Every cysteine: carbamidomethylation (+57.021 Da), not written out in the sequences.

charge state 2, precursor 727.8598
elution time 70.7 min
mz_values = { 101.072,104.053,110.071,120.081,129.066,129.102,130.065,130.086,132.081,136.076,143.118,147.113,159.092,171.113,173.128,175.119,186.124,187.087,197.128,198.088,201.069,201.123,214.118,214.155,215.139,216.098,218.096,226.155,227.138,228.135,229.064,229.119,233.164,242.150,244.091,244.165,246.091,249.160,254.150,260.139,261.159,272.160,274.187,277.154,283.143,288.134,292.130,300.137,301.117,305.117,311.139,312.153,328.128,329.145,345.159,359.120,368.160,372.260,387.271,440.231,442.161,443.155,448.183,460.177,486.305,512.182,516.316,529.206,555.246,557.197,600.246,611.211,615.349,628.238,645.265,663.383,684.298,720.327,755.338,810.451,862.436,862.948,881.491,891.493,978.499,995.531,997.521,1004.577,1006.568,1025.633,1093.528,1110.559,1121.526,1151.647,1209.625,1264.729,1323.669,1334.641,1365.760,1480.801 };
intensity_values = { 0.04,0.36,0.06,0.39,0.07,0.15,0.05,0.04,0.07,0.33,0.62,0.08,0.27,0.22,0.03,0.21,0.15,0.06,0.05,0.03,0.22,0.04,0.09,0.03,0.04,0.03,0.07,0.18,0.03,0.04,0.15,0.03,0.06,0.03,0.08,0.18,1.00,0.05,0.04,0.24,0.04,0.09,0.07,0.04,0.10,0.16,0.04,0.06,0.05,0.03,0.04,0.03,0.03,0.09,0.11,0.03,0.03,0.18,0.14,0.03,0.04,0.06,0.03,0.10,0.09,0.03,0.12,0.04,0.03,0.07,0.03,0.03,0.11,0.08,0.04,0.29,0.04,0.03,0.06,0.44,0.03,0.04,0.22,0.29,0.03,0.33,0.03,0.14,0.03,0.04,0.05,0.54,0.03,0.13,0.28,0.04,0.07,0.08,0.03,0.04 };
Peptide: MNVDNAFFELVR
Posterior probability: 0.99
Elemental formula: C65H99N17O19S
Monoisotopic mass: 1453.7024 Da
Mass error: +1.8 ppm
Bonds covered: 11 of 11
Source protein: Ras-like protein 2 (PSYICH_LOCUS14347, A0A9P0GMQ0)
Organism: Psylliodes chrysocephalus
Residues the ladder does not order: none
Fragment matches: {"b2": 246.091, "y9": 1110.559, "y6": 810.451, "imm(F)": 120.081, "imm(M)": 104.053, "y8": 995.531, "y5": 663.383, "y10": 1209.625, "y7": 881.491, "y1": 175.119, "b2-NH3": 229.064, "internal NV-CO": 186.124, "y3": 387.271, "y4": 516.316, "b3": 345.159, "internal NV": 214.118, "internal NVD": 329.145, "b6-NH3": 628.238, "y2": 274.187, "y11": 1323.669, "a2": 218.096, "b5-NH3": 557.197, "b4-NH3": 443.155, "y9-NH3": 1093.528, "b6": 645.265, "internal DNAF": 448.183, "y8-NH3": 978.499}

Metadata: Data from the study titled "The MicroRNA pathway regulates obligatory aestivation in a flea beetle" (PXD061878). The origin of the sample is Psylliodes chrysocephalus. Recorded for this sample: material: whole body, adult females (pool of 4). Proteins were proteolysed with trypsin. The spectra come from Q Exactive, and fragmentation was by HCD.